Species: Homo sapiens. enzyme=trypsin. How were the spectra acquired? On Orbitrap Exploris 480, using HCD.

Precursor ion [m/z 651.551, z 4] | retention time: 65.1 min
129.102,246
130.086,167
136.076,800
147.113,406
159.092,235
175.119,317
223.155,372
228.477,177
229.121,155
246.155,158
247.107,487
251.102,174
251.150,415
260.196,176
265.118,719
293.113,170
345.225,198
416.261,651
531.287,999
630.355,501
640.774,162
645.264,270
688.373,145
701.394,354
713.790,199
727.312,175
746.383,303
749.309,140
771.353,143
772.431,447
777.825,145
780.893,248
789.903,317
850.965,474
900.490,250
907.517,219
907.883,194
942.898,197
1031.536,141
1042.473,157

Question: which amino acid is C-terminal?
Arginine, R.

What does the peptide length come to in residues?
Its length is 22 residues.

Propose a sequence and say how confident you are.
EYLDYDDTRYHTMQAAVDAVAR (prob. 0.99)

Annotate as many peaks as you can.
136.076 imm. Y
175.119 y1+
246.155 y2+
265.118 a2+
293.113 b2+
345.225 y3+
416.261 y4+
531.287 y5+
630.355 y6+
701.394 y7+
772.431 y8+
777.825 b12-H2O++
900.490 y9+
942.898 b15-H2O++
1031.536 y10+

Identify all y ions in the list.
y1, y2, y3, y4, y5, y6, y7, y8, y9 and y10.

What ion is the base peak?
The peak at m/z 531.287 is assigned to y5+, which represents the last 5 residues (DAVAR), charge 1+.